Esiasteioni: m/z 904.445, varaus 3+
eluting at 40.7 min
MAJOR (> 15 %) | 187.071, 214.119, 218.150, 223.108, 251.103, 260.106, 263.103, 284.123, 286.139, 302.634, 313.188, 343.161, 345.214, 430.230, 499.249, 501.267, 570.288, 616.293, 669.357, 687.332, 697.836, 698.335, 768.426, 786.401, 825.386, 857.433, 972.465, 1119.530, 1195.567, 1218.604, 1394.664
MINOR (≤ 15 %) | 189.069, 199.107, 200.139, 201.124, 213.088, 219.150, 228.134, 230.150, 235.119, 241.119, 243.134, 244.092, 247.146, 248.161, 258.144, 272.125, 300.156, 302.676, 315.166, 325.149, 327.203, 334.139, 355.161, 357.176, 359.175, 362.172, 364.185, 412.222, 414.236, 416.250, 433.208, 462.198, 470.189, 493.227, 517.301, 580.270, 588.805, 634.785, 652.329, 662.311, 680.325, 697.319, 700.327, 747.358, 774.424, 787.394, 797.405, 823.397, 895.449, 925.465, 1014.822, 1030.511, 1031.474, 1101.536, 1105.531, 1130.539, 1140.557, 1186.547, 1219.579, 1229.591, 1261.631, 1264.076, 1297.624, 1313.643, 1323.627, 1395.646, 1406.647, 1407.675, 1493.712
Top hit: SYIEGFQPSKADAVVFDAVADAPDAK
Confidence: near certain, 99%
Next best: none close
Chemical formula: C122H183N29O41
Theoretical neutral mass: 2710.3126 Da
Backbone bonds with an ion: 18 of 25
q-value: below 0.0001
Species: Echinococcus multilocularis
Neutral mass: 2710.313 Da
Residues the ladder does not order: S1-Y2, G5-F6, S9-D12, P23-D24, A25-K26
Identified fragments: 218.150 [y2+], 430.230 [y4+], 501.267 [y5+], 616.293 [y6+], 687.332 [y7+], 786.401 [y8+], 857.433 [y9+], 972.465 [y10+], 1119.530 [y11+], 1218.604 [y12+], 895.449 [y18++], 251.103 [b2+], 364.185 [b3+], 493.227 [b4+], 697.319 [b6+], 825.386 [b7+], 1323.627 [b12+], 662.311 [b12++], 1394.664 [b13+], 697.836 [b13++], 1493.712 [b14+], 747.358 [b14++], 200.139 [y2-H2O+], 201.124 [y2-NH3+], 315.166 [y3-H2O+], 412.222 [y4-H2O+], 1101.536 [y11-H2O+], 223.108 [a2+], 187.071 [internal EG], 213.088 [internal PD], 219.150 [internal VF-CO], 243.134 [internal IE], 247.146 [internal VF], 263.103 [internal FD], 284.123 [internal DAP], 286.139 [internal DAV], 300.156 [internal IEG], 313.188 [internal PSK], 334.139 [internal EGF], 355.161 [internal ADAP], 357.176 [internal ADAV], 362.172 [internal VFD], 433.208 [internal VFDA], 462.198 [internal EGFQ], 499.249 [internal PSKAD], 570.288 [internal PSKADA], 698.335 [b13++ 13C]

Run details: This sample is of Echinococcus multilocularis origin. Conditions of this sample: material: metacestode vesicle tissue; method: nanoLC C18, Q Exactive, data-dependent label-free. The proteins underwent trypsin digestion. Fragmentation technique: HCD.